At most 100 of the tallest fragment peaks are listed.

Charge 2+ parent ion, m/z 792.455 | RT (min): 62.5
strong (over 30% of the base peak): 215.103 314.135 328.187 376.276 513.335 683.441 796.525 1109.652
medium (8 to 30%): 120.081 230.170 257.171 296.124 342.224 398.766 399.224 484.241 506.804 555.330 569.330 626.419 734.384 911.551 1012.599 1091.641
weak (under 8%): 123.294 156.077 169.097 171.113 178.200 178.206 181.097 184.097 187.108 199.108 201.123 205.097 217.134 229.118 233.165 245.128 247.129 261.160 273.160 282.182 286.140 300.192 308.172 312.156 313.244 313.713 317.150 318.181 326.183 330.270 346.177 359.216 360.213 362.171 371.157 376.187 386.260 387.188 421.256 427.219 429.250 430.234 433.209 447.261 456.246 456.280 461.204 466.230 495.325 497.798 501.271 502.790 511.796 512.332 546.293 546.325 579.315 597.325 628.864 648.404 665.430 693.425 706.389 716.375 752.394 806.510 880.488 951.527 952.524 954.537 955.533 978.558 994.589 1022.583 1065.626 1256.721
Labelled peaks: 1109.652 y8; 513.335 y2; 683.441 y4; 376.276 y1; 796.525 y5; 314.135 internal PTD; 215.103 b2; 328.187 b3; 555.330 y8^2; 1012.599 y7; 230.170 cleaved tag; 911.551 y6; 626.419 y3; 120.081 imm F; 399.224 internal DIGL; 296.124 internal PTD-H2O; 1091.641 y8-H2O; 484.241 internal PTDIG; 506.804 y7^2; 187.108 a2; 233.165 internal LF-CO; 229.118 internal DL; 427.219 internal PTDI; 456.280 y6^2; 201.123 internal DL-CO; 597.325 internal PTDIGL; 199.108 internal PT; 286.140 internal DIG; 461.204 internal FPTD; 171.113 internal IG; 1256.721 y9; 546.325 y8-H2O^2; 300.192 a3; 628.864 y9^2; 497.798 y7-H2O^2; 308.172 internal GLH; 994.589 y7-H2O; 181.097 internal PT-H2O; 495.325 y2-H2O; 387.188 internal TDIG; 376.187 internal DLF; 217.134 internal FP-CO; 245.128 internal FP; 346.177 internal FPT; 261.160 internal LF; 421.256 internal IGLH; 665.430 y4-H2O
Potential peptides:
1) VDLFPTDIGLHK(tmt): confident
Modified residues: a TMT 6/10/11-plex tag on K12; Bond coverage: 10 of 11; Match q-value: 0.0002; Source protein: Protein-glutamine gamma-glutamyltransferase 2 (Tgm2, P21981); Residues: 651-662; Neutral mass: 1582.895 Da; Residues the ladder does not order: V1-D2

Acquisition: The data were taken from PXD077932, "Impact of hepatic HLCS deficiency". Sample species: Mus musculus. The sample: run type: fraction series; material: liver; genotype: Hlcs floxed; time: 24 h fasted; tmt mix: eGFP-injected control and iCre-injected Hlcs liver knockout; fraction: 3. Digested with trypsin. Precursors were fragmented using HCD; instrument: Orbitrap Fusion Lumos.